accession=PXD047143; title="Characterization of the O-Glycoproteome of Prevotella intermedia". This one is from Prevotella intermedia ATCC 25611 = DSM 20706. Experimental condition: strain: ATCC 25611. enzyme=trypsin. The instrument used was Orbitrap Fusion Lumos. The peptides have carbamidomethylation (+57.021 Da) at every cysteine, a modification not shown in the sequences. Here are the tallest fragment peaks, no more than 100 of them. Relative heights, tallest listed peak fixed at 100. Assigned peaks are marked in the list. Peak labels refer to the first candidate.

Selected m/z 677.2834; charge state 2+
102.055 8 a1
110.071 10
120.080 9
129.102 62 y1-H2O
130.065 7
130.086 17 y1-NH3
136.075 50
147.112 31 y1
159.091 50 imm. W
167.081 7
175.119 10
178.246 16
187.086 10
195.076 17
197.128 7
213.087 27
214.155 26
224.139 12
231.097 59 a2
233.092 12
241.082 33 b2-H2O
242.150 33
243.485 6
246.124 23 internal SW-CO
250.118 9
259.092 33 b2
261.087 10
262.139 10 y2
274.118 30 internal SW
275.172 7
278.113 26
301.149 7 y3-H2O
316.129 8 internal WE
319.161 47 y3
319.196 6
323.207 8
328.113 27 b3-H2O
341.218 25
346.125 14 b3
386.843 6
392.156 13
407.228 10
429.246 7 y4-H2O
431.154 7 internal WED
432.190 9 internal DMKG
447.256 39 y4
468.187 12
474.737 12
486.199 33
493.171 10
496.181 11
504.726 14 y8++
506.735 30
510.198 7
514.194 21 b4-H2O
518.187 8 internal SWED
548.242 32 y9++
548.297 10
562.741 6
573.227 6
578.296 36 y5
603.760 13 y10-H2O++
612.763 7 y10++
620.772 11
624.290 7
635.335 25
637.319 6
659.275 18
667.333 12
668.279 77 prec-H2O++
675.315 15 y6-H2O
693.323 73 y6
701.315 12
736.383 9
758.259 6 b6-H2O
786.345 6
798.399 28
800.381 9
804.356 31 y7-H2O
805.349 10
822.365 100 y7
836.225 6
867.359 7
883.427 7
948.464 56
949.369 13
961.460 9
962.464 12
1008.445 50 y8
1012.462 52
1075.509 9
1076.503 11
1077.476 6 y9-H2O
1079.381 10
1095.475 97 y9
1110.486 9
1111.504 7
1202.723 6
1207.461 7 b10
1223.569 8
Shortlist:
#1 EESWEDMKGDK, firm, 99%
Elemental formula: C56H84N14O23S | Calculated monoisotopic mass: 1352.5554 Da | Share of listed intensity explained: 56% | Backbone bonds with an ion: 10 of 10 | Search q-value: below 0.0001 | Protein: Uncharacterized protein (CUB97_08005, A0A2D3M5J7) | Order not fixed by the main ion series: none